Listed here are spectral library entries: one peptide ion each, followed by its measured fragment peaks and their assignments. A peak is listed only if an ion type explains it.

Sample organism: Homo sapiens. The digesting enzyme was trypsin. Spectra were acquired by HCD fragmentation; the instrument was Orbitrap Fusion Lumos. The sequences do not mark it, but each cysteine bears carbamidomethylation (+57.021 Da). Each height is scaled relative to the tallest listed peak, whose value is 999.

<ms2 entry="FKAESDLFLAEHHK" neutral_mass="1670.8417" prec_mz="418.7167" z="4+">
<Mz>110.071 120.080 129.102 147.112 276.168 284.171 367.701 421.230 441.235 621.310 678.309 734.394</Mz>
<I>178 999 321 185 157 164 196 165 146 575 228 251</I>
<ion>"immonium H" "immonium F" "y1-H2O" "y1" "b2" "y2" "y6++" "y3" "y7++" "y5" "b6" "y6"</ion>
</ms2>
Confidence in the match: 99%